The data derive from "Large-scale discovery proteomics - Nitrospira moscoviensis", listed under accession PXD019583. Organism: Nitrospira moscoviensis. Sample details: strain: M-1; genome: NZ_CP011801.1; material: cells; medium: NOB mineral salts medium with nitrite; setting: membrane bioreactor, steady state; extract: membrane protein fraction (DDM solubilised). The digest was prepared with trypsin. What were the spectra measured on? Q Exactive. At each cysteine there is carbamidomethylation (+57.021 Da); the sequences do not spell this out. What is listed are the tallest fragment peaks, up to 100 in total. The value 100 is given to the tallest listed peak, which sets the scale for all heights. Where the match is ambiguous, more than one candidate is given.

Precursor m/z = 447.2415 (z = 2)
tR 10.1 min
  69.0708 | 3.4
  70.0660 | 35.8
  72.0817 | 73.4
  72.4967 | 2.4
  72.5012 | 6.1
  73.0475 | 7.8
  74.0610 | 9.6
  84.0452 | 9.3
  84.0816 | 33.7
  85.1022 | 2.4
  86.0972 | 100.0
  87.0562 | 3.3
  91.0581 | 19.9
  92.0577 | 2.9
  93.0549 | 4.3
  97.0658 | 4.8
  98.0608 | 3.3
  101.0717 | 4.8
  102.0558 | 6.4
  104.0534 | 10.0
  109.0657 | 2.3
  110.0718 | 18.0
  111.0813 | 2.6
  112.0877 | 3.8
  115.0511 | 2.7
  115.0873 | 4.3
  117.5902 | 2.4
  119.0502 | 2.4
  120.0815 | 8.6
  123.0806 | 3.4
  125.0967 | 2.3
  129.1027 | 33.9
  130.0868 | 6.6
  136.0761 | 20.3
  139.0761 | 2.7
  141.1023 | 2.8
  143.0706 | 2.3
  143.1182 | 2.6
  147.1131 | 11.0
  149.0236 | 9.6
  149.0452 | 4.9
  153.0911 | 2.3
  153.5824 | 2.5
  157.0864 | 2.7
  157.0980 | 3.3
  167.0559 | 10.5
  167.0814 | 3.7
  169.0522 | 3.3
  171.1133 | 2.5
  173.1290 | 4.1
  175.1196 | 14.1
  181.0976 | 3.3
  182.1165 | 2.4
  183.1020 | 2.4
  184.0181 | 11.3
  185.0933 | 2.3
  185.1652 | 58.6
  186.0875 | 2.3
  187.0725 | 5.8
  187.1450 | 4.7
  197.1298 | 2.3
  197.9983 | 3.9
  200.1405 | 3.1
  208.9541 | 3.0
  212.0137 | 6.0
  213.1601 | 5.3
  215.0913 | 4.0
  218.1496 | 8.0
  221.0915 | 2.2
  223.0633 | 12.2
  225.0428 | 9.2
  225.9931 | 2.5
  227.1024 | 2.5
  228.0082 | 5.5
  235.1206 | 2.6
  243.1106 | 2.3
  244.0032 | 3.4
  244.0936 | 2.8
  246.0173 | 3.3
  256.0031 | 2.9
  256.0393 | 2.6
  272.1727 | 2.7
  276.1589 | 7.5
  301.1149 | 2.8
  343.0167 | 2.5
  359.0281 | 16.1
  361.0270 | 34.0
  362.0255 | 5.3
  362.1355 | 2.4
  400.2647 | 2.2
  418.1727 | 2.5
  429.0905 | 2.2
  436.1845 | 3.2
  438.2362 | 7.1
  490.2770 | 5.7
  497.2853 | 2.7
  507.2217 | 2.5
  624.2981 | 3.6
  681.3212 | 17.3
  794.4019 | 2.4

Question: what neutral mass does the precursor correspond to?
The expression (m/z − 1.00728) × 2 evaluates to 892.468 Da.

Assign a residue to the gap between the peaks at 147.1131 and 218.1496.
Between the peaks lies a gap of 71.0365, matching alanine (A), for which the residue mass is 71.0371.

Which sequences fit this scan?
VIGGEGYAK
Confidence: 99%

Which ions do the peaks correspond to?
y1 147.1131 | y2 218.1496 | y4 438.2362 | y6 624.2981 | y7 681.3212 | y8 794.4019 | b2 213.1601 | y1-H2O 129.1027 | y1-NH3 130.0868 | y2-H2O 200.1405 | a2 185.1652 | int(GGE) 244.0936 | int(GGEG) 301.1149 | imm V 72.0817 | imm E-H2O 84.0452 | imm K-NH3 84.0816 | imm L/I 86.0972 | imm E 102.0558 | imm Y 136.0761

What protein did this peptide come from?
Peptidase C14 caspase domain-containing protein (NITMOv2_3684, A0A0K2GGK9), residues 534 to 542.

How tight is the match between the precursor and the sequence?
m/z calculated: 447.2400. Resulting error: +3.4 ppm.

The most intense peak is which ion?
At m/z 86.0972 the ion is imm L/I, which denotes the immonium ion of leucine or isoleucine.

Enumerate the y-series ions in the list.
y1, y2, y4, y6, y7 and y8.